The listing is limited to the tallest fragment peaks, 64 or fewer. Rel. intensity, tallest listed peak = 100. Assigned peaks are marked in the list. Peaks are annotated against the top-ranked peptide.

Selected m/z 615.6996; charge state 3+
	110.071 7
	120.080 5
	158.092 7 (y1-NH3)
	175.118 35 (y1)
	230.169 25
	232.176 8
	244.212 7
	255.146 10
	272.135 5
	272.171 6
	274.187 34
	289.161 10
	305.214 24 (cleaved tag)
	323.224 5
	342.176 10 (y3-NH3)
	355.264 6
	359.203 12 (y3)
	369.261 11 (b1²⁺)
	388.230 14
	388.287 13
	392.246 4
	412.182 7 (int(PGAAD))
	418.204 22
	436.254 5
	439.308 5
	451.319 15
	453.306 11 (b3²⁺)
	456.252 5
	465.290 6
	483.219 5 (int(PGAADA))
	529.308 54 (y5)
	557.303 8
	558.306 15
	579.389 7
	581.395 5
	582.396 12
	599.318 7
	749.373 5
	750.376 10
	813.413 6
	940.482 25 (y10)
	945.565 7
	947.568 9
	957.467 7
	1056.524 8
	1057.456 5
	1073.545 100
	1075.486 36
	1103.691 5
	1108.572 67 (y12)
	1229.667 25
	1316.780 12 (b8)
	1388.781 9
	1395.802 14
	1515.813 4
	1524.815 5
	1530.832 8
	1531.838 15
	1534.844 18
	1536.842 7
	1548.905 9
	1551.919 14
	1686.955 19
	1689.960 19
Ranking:
  (tmtpro)-K(tmtpro)PAPGAADAVPSR: fairly confident, 90%
Chemical formula: C69[13C]14H139N19[15N]4O23
Precursor mass error: +0.2 ppm
Share of listed intensity explained: 30%
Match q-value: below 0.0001

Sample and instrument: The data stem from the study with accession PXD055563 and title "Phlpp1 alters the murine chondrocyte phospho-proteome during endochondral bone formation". Sample from Mus musculus. Sample details: material: chondrocytes; extract: total protein (unenriched); fraction: 09. The digestion used trypsin. Data were collected on Orbitrap Fusion Lumos.